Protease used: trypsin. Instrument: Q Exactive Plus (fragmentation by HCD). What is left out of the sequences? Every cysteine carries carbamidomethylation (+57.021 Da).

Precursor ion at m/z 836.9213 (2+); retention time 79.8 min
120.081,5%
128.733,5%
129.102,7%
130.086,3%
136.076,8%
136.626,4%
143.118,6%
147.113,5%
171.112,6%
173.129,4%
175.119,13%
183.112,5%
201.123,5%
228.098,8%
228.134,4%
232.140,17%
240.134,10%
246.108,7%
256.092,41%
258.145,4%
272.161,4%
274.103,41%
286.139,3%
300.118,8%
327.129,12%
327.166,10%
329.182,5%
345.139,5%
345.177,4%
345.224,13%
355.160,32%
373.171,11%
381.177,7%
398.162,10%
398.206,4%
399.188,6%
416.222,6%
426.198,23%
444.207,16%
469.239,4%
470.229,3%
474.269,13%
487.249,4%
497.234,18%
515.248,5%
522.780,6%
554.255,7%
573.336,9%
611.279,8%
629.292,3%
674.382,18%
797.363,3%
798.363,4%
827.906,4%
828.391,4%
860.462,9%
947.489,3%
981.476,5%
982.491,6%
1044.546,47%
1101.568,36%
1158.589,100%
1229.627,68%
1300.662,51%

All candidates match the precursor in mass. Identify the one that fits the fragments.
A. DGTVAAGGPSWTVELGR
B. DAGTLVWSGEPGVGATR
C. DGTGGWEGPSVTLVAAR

Answer: A, DGTVAAGGPSWTVELGR. In terms of matched b and y ions, the counts are 19 for A, 2 for B and 2 for C.

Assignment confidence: very strong, 99%
Identified fragments:
1158.59: y11
1229.63: y12
1300.66: y13
1044.55: y9
274.10: b3
256.09: b3-H2O
1101.57: y10
355.16: b4-H2O
426.20: b5-H2O
674.38: y6
497.23: b6-H2O
232.14: y2
444.21: b5
345.22: y3
474.27: y4
175.12: y1
373.17: b4
240.13: int(GTV-H2O)
860.46: y7
573.34: y5
611.28: b8-H2O
246.11: a3
554.26: b7-H2O
522.78: y9++
171.11: int(VA)
143.12: int(VA-CO)
183.11: int(TV-H2O)
515.25: b6
201.12: int(TV)
329.18: int(GTVA)
258.15: int(GTV)
345.18: a4
272.16: int(TVA)
173.13: int(TV-CO)
827.91: p-H2O++
487.25: a6
629.29: b8
947.49: y8